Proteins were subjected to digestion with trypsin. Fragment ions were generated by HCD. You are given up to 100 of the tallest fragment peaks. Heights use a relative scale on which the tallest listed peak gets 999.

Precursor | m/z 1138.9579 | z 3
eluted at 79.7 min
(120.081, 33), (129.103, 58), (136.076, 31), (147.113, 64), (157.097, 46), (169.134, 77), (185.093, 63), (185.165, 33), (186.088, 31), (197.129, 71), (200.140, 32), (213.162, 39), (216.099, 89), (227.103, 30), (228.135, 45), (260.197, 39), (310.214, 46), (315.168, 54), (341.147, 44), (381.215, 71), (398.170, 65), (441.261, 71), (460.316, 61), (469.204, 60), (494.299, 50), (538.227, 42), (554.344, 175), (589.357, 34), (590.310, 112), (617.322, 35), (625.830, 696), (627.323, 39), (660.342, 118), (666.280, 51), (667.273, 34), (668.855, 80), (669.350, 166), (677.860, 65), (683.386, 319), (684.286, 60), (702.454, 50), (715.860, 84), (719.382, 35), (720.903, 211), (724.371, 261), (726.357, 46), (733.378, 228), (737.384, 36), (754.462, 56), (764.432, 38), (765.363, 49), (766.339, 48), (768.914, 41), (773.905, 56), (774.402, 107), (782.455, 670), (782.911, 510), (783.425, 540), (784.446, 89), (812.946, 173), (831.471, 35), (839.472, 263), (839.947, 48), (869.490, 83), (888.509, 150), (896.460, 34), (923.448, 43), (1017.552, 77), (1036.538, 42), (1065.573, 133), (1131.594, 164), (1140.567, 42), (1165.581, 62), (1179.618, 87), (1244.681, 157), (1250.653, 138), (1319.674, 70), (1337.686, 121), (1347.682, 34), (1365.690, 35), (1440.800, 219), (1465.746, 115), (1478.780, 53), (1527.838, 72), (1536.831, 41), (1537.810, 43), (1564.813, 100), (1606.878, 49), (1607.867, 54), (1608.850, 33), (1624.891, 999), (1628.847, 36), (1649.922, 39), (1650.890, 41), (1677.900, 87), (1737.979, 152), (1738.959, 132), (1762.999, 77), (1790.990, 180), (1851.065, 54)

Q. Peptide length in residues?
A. Residue count: 32.

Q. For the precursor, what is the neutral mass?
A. 3413.852 Da, calculated as (m/z − 1.00728) × 3.

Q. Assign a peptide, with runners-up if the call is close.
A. RGNILEVGPENASQVILPSPVLNEGELESLLK
Assignment confidence: confident, 99%

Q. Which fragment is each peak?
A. y1 +K (147.11), y2 +L (260.20), y4 +SL (460.32), y5 +E (589.36), y8 +GEL (888.51), y9 +E (1017.55), y10 +N (1131.59), y11 +L (1244.68), y13 +PV (1440.80), y13++ (720.90), y14 +S (1527.84), y15 +P (1624.89), y15++ (812.95), y16 +L (1737.98), y16++ (869.49), y17 +I (1851.07), b4 (441.26), b5 +L (554.34), b6 +E (683.39), b7 +V (782.46), b8 +G (839.47), b10 +PE (1065.57), b11 +N (1179.62), b11++ (590.31), b12 +A (1250.65), b12++ (625.83), b13 +S (1337.69), b13++ (669.35), b14 +Q (1465.75), b14++ (733.38), b15 +V (1564.81), b15++ (782.91), b16 +I (1677.90), b17 +L (1790.99), y1-H2O (129.10), y15-H2O (1606.88), y15-NH3 (1607.87), b12-NH3++ (617.32), b13-H2O (1319.67), b13-H2O++ (660.34), b14-H2O++ (724.37), b15-H2O++ (773.91), b15-NH3++ (774.40), a7 (754.46), a17 (1763.00), VG internal (157.10), PV-CO internal (169.13), PS internal (185.09), VI-CO internal (185.17), NA internal (186.09), PV internal (197.13), NI-CO internal (200.14), VI internal (213.16), SQ internal (216.10), PE internal (227.10), NI internal (228.14), PVL internal (310.21), SQV internal (315.17), PEN internal (341.15), PSPV internal (381.22), GPEN internal (398.17), PSPVL internal (494.30)

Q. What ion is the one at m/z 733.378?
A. The peak at m/z 733.378 is assigned to b14++, which represents the first 14 residues (RGNILEVGPENASQ), charge 2+.

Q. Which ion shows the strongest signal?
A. You are looking at y15 at m/z 1624.891, which corresponds to the last 15 residues (PSPVLNEGELESLLK), charge 1+.

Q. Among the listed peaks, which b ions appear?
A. b4, b5, b6, b7, b8, b10, b11, b12, b13, b14, b15, b16 and b17.